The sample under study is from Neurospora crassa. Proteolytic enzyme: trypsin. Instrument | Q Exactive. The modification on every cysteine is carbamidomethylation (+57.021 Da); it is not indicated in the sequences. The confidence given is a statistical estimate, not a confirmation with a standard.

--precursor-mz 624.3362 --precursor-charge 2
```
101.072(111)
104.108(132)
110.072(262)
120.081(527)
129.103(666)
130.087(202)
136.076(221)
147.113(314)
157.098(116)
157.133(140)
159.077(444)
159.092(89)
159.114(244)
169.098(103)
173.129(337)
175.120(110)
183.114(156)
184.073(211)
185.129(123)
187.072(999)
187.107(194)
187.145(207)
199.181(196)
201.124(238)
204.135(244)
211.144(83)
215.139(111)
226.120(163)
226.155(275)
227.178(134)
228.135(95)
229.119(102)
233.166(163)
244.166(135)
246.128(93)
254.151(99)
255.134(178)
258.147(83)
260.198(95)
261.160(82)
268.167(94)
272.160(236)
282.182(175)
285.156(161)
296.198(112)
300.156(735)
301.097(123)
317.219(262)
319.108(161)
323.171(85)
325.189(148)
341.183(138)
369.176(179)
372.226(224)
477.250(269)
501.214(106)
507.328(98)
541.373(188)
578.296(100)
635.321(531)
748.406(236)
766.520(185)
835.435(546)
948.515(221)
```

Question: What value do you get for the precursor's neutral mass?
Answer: Take the m/z, subtract 1.00728, multiply what remains by 2, and you get 1246.658 Da.

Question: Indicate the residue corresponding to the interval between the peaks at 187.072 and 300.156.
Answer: The gap is 113.084, which matches leucine or isoleucine (L/I), residue mass 113.084.

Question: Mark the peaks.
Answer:
m/z 147.113: y1
m/z 204.135: y2
m/z 317.219: y3
m/z 477.250: y4
m/z 578.296: y5
m/z 635.321: y6
m/z 748.406: y7
m/z 835.435: y8
m/z 948.515: y9
m/z 187.072: b2
m/z 300.156: b3
m/z 129.103: y1-H2O
m/z 130.087: y1-NH3
m/z 187.107: y2-NH3
m/z 159.077: a2
m/z 272.160: a3
m/z 157.133: AL-CO internal
m/z 173.129: LS-CO internal
m/z 183.114: LS-H2O internal
m/z 185.129: AL internal
m/z 199.181: LL-CO internal
m/z 201.124: LS internal
m/z 227.178: LL internal
m/z 258.147: SLG internal
m/z 301.097: GTC-H2O internal
m/z 319.108: GTC internal

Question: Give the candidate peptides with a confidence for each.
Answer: DALLSLGTCLGK
How sure: 0.99

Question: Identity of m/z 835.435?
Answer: The annotation at m/z 835.435 is y8, which stands for the last 8 residues (SLGTCLGK), charge 1+.

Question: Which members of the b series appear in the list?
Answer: b2 and b3.

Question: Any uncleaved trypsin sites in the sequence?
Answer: None present.